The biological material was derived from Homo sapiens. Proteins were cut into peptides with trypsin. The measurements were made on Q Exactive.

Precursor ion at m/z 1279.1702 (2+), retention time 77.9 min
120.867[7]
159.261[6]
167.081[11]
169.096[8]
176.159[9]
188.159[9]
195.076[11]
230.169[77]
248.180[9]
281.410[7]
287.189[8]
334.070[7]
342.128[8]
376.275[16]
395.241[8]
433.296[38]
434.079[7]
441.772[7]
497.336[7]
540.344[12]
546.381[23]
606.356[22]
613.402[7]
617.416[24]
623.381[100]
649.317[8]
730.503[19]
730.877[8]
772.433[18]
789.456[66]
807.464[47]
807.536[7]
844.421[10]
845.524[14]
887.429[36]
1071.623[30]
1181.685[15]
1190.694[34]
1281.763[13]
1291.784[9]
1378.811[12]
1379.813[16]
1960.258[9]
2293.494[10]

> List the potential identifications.
[TMT6plex]-GPRT[Phospho]PS[Phospho]PPPPIPEDIALGK[TMT6plex] [0.99]

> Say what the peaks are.
- y1, 376.275
- y2, 433.296
- y3, 546.381
- y4, 617.416
- y5, 730.503
- y6, 845.524
- y8, 1071.623
- y10, 1281.763
- y11, 1378.811
- b1, 287.189
- b3, 540.344
- b4-H3PO4, 623.381
- b6-H3PO4, 887.429
- int(PED), 342.128
- int(PPIPED), 649.317
- intact tag, 230.169
- y11 13C, 1379.813

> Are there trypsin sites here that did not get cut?
1; cleavage was missed after R3.

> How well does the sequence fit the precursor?
The calculated m/z comes out at 1279.1653, for an error of +3.9 ppm.

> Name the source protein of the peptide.
Zinc finger CCCH domain-containing protein 13 (ZC3H13, Q5T200), residues 260 to 278.

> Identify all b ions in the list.
b1 and b3.